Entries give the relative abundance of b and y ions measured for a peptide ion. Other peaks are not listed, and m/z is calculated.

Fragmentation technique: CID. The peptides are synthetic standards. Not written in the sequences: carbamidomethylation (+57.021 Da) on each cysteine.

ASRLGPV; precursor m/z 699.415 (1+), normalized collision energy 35
215.139 Th / 44 <y2>; 272.160 Th / 22 <y3>; 315.178 Th / 100 <b3>; 385.245 Th / 23 <y4>
428.262 Th / 27 <b4>; 485.283 Th / 39 <b5>; 541.346 Th / 49 <y5>; 582.336 Th / 81 <b6>
628.378 Th / 11 <y6>

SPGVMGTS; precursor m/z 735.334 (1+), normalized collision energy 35
242.114 Th / 11 <b3>; 264.119 Th / 2 <y3>; 341.182 Th / 43 <b4>; 395.159 Th / 31 <y4>
472.222 Th / 100 <b5>; 494.228 Th / 11 <y5>; 529.244 Th / 31 <b6>; 551.249 Th / 15 <y6>
630.292 Th / 95 <b7>; 648.302 Th / 17 <y7>

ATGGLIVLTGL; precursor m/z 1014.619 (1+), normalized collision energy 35
400.219 Th / 3 <b5>; 502.324 Th / 6 <y5>; 513.303 Th / 20 <b6>; 612.372 Th / 47 <b7>
615.408 Th / 5 <y6>; 725.456 Th / 61 <b8>; 728.492 Th / 1 <y7>; 785.513 Th / 5 <y8>
826.503 Th / 100 <b9>; 842.535 Th / 9 <y9>; 883.525 Th / 57 <b10>; 943.582 Th / 10 <y10>

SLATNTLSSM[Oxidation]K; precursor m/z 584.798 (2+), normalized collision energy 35
201.123 Th / 27 <b2>; 272.160 Th / 23 <b3>; 294.148 Th / 18 <y2>; 341.676 Th / 5 <y6++>
373.208 Th / 14 <b4>; 381.180 Th / 95 <y3>; 449.221 Th / 9 <y8++>; 468.212 Th / 68 <y4>
484.740 Th / 100 <y9++>; 487.251 Th / 14 <b5>; 541.282 Th / 9 <y10++>; 682.344 Th / 32 <y6>
701.383 Th / 14 <b7>; 788.415 Th / 32 <b8>; 796.387 Th / 55 <y7>; 875.447 Th / 9 <b9>
897.435 Th / 64 <y8>; 968.472 Th / 95 <y9>; 1022.482 Th / 14 <b10>

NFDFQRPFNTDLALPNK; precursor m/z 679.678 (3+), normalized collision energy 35
262.119 Th / 6 <b2>; 358.208 Th / 4 <y3>; 377.146 Th / 3 <b3>; 471.293 Th / 3 <y4>
524.214 Th / 2 <b4>; 542.330 Th / 5 <y5>; 583.773 Th / 3 <b9++>; 615.330 Th / 5 <y11++>
634.296 Th / 4 <b10++>; 652.273 Th / 3 <b5>; 655.414 Th / 4 <y6>; 691.810 Th / 2 <b11++>
693.380 Th / 8 <y12++>; 748.352 Th / 7 <b12++>; 757.410 Th / 14 <y13++>; 770.441 Th / 3 <y7>
783.870 Th / 6 <b13++>; 808.374 Th / 3 <b6>; 830.944 Th / 28 <y14++>; 840.412 Th / 6 <b14++>
871.488 Th / 3 <y8>; 888.939 Th / 100 <b15++>; 961.992 Th / 2 <y16++>; 985.531 Th / 1 <y9>

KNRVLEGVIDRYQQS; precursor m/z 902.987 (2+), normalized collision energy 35
399.246 Th / 5 <b3>; 498.315 Th / 4 <b4>; 525.230 Th / 1 <y4>; 562.825 Th / 2 <b10++>
611.399 Th / 7 <b5>; 640.875 Th / 9 <b11++>; 681.331 Th / 99 <y5>; 722.407 Th / 7 <b12++>
740.441 Th / 51 <b6>; 781.918 Th / 12 <y13++>; 786.436 Th / 15 <b13++>; 796.358 Th / 8 <y6>
797.463 Th / 14 <b7>; 838.939 Th / 11 <y14++>; 850.466 Th / 46 <b14++>; 896.531 Th / 3 <b8>
909.442 Th / 4 <y7>; 1008.511 Th / 3 <y8>; 1009.615 Th / 6 <b9>; 1065.532 Th / 64 <y9>
1124.642 Th / 100 <b10>; 1194.575 Th / 6 <y10>; 1280.743 Th / 1 <b11>; 1307.659 Th / 7 <y11>
1406.727 Th / 13 <y12>

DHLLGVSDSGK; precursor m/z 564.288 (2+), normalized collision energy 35
204.134 Th / 1 <y2>; 253.093 Th / 56 <b2>; 291.166 Th / 16 <y3>; 361.695 Th / 1 <b7++>
366.177 Th / 80 <b3>; 406.193 Th / 4 <y4>; 462.725 Th / 3 <b9++>; 479.261 Th / 40 <b4>
493.225 Th / 22 <y5>; 506.775 Th / 25 <y10++>; 536.283 Th / 14 <b5>; 592.294 Th / 10 <y6>
635.351 Th / 17 <b6>; 649.315 Th / 95 <y7>; 722.383 Th / 3 <b7>; 762.399 Th / 100 <y8>
837.410 Th / 14 <b8>; 875.483 Th / 78 <y9>; 924.442 Th / 2 <b9>; 981.464 Th / 3 <b10>

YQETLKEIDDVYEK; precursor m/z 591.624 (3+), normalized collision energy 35
292.129 Th / 12 <b2>; 421.172 Th / 3 <b3>; 439.219 Th / 3 <y3>; 446.724 Th / 2 <b7++>
503.266 Th / 2 <b8++>; 538.287 Th / 4 <y4>; 560.780 Th / 4 <b9++>; 569.785 Th / 3 <y9++>
618.293 Th / 3 <b10++>; 626.327 Th / 3 <y10++>; 635.304 Th / 2 <b5>; 653.314 Th / 8 <y5>
667.827 Th / 1 <b11++>; 676.851 Th / 14 <y11++>; 741.372 Th / 100 <y12++>; 768.341 Th / 12 <y6>
805.401 Th / 11 <y13++>; 881.425 Th / 4 <y7>; 892.441 Th / 3 <b7>; 1010.468 Th / 3 <y8>